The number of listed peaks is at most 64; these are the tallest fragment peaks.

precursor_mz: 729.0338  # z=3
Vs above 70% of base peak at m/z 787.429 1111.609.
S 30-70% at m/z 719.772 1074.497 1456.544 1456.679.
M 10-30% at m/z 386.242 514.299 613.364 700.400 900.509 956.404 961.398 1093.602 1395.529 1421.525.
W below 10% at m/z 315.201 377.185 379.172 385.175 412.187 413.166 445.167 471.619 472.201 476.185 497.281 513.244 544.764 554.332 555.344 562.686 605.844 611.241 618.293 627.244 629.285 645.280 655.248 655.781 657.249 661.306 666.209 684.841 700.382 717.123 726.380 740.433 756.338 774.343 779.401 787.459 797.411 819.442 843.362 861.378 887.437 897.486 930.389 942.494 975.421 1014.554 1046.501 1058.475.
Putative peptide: LGC(cam)SLDQSNVPNISSVQAPAK
Est. probability: 99%
Mods: carbamidomethylation on C3
Error: -2.2 ppm
Cleavages seen: 12 of 20
Measured neutral mass: 2184.080 Da
What each peak is: y3 at 315.201; y4 at 386.242; internal-DQSN at 445.167; b5-H2O at 513.244; y5 at 514.299; y12²⁺ at 605.844; y6 at 613.364; y7 at 700.400; b7-H2O at 756.338; b7 at 774.343; y8 at 787.429; b8-H2O at 843.362; b8 at 861.378; y9 at 900.509; b9 at 975.421; y10 at 1014.554; b10 at 1074.497; y11-H2O at 1093.602; y11 at 1111.609

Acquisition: Digestion protease: trypsin. Acquisition instrument: timsTOF Pro.